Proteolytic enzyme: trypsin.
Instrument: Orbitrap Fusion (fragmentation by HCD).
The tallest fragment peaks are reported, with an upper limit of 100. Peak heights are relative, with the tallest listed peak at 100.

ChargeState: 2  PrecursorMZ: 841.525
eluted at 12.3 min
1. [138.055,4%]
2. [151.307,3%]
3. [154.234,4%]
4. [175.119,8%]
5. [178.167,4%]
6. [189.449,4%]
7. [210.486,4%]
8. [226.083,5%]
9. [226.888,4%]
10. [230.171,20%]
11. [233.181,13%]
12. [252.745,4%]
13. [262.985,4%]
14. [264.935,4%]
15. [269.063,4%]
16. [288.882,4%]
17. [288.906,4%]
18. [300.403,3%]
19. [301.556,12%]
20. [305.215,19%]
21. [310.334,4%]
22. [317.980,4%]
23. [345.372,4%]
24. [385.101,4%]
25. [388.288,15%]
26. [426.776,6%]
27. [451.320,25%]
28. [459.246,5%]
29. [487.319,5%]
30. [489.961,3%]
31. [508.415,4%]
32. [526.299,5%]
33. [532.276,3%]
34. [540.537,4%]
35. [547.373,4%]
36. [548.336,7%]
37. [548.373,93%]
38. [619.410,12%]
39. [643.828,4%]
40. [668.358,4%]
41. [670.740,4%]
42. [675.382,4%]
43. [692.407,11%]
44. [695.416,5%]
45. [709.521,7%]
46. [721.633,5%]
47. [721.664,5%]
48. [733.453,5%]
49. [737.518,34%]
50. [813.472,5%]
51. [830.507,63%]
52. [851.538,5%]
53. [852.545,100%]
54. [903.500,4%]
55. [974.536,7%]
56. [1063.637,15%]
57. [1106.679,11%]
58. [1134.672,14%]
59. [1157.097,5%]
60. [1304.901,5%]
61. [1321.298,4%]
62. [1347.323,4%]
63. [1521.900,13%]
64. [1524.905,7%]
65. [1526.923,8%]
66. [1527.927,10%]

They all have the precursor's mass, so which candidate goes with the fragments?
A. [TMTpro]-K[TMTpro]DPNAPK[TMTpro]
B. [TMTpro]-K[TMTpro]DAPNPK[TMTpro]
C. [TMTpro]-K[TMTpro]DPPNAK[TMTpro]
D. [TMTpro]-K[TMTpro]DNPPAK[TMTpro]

Best fit: A

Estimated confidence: firm, 99%
Peaks accounted for:
305.22: tag ion
451.32: y1+
548.37: y2+
619.41: y3+
709.52: a1+
733.45: y4+
737.52: b1+
813.47: y5-NH3+
830.51: y5+
852.55: b2+
1063.64: b4+
1106.68: a5+
1134.67: b5+